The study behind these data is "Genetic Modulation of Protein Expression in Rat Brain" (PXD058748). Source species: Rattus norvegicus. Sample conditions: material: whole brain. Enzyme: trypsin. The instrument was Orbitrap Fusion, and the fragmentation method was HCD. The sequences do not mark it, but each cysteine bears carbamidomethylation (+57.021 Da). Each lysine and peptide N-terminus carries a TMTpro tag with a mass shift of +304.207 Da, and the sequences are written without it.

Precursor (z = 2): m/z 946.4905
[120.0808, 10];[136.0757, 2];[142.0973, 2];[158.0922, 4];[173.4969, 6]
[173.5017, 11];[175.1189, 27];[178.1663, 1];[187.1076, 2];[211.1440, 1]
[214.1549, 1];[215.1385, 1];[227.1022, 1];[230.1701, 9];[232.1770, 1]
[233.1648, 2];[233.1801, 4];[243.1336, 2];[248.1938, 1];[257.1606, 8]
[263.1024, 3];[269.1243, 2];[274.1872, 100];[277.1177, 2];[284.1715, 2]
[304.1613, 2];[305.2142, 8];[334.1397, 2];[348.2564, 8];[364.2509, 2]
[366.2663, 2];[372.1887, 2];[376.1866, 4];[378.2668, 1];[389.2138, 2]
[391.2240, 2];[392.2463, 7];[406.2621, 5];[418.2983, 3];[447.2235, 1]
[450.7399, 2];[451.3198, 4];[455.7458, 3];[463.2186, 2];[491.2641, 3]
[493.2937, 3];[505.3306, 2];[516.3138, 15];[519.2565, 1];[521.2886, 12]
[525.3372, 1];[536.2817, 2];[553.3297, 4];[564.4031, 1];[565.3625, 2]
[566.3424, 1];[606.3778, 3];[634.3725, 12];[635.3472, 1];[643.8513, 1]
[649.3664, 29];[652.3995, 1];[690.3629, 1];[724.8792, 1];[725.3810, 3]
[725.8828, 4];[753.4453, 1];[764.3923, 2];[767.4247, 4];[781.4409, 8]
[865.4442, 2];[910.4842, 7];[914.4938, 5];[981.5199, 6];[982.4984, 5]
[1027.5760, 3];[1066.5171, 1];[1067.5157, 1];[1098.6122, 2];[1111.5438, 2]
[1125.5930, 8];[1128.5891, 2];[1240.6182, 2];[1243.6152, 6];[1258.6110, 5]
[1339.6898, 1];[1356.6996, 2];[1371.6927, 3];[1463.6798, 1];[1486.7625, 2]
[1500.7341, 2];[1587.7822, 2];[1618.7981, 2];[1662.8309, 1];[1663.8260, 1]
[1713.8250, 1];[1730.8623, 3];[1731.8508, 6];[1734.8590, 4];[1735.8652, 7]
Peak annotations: {"y1": 175.1189, "y2": 274.1872, "y3": 389.2138, "y4": 536.2817, "y5": 649.3664, "y6": 764.3923, "y8": 982.4984, "y9": 1111.5438, "y10": 1258.6110, "y11": 1371.6927, "y12": 1500.7341, "b1": 392.2463, "b2": 521.2886, "b3": 634.3725, "b4": 781.4409, "b5": 910.4842, "b6": 981.5199, "b7": 1128.5891, "b8": 1243.6152, "b9": 1356.6996, "b11": 1618.7981, "y1-NH3": 158.0922, "y2-NH3": 257.1606, "y3-NH3": 372.1887, "y4-NH3": 519.2565, "a1": 364.2509, "a2": 493.2937, "a3": 606.3778, "a4": 753.4453, "int EL-CO": 215.1385, "int EL": 243.1336, "int FD": 263.1024, "int FE": 277.1177, "int AFD": 334.1397, "int FDL": 376.1866, "int AFDL": 447.2235, "imm. F": 120.0808, "cleaved tag": 305.2142}
Ranked matches: {"SELFEAFDLFDVR": "near certain"}
PTMs: only the fixed ones
Share of listed intensity explained: 62%
Backbone bonds with an ion: 12 of 12
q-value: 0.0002
Protein's organism: Rattus norvegicus
Stretches of unproven order: none